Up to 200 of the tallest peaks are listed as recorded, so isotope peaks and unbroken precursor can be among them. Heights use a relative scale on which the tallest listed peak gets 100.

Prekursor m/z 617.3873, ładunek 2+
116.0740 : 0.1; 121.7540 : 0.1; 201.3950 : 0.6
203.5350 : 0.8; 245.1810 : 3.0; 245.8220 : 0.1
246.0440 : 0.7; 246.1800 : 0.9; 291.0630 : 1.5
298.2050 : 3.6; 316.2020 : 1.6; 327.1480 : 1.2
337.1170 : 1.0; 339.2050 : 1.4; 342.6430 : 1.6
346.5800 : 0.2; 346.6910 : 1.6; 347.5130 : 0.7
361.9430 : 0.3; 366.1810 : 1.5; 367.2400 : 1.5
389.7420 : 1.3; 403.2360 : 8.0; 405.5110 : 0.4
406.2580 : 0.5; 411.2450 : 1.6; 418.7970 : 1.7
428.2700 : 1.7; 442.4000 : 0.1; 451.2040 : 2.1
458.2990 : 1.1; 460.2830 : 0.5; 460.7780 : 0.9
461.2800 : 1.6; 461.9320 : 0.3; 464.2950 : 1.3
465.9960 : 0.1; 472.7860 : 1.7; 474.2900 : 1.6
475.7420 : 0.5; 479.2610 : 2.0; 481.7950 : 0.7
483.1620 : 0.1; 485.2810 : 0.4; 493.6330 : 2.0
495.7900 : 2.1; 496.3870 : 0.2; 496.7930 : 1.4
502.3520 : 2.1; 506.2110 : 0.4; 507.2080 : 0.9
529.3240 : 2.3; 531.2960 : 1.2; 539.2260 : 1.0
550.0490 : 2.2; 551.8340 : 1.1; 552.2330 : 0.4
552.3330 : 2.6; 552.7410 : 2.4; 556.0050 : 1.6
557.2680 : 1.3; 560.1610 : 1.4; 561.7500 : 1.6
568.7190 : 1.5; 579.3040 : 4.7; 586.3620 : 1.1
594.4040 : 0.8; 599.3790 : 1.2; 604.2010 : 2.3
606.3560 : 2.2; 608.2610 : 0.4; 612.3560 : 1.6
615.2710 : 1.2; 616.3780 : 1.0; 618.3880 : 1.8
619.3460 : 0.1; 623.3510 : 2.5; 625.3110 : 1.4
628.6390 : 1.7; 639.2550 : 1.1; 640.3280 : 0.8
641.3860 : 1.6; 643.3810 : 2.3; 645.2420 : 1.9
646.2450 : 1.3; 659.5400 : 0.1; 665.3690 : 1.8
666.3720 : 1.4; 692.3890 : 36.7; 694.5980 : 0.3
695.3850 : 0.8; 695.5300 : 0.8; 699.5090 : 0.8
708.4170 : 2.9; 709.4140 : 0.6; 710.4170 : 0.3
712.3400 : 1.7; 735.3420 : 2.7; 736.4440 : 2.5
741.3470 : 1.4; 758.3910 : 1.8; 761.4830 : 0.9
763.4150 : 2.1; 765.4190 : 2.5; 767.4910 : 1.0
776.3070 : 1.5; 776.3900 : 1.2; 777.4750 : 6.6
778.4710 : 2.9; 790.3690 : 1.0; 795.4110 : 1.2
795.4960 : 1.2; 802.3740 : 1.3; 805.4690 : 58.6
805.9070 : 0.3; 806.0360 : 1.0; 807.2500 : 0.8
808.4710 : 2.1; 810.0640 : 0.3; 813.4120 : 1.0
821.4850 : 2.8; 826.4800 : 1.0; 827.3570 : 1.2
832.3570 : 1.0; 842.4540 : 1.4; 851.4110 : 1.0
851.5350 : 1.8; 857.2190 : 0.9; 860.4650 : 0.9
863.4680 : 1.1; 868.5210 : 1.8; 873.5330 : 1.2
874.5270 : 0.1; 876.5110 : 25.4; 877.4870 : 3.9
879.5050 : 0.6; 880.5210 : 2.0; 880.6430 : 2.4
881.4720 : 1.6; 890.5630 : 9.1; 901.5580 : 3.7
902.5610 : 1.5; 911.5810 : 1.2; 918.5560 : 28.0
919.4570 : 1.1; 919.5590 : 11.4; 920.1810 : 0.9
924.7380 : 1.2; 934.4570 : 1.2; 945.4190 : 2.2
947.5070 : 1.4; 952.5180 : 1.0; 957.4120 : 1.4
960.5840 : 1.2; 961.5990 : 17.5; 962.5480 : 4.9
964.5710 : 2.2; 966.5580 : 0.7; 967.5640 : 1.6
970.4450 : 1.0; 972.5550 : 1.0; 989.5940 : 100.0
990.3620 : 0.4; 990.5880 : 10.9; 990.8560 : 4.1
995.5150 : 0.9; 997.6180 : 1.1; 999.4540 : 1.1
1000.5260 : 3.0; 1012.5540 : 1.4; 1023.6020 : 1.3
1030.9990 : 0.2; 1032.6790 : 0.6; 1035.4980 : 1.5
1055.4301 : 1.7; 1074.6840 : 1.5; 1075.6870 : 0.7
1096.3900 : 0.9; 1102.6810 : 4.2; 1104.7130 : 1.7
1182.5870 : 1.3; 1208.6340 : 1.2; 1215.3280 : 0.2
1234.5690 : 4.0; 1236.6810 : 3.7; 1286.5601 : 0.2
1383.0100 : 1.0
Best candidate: PRPPMLLALLL
Confidence in the match: 0.55
Could also be: LPRPPMLLALL (confidence 0.25)
Different peptides fit this precursor.
Measured neutral mass: 1232.760 Da
Peak assignments under the best match:
245.1810,y2
579.3040,b5
692.3890,b6
346.6910,b6 2+
805.4690,b7
403.2360,b7 2+
876.5110,b8
989.5940,b9
1102.6810,b10
551.8340,b10 2+
972.5550,b9-NH3
777.4750,a7
961.5990,a9
1074.6840,a10
623.3510,PPMLLA internal
246.1800,y2 13C
778.4710,a7 13C
990.5880,b9 13C
1075.6870,a10 13C

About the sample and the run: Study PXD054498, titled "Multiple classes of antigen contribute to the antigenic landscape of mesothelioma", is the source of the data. Species: Homo sapiens. The sample: material: pleural effusion cells; clinical group: epithelioid malignant pleural mesothelioma; extract: HLA class I peptides (W6/32 immunoprecipitation). No protease was used to prepare these peptides. Instrument of acquisition: Bruker Daltonics timsTOF series.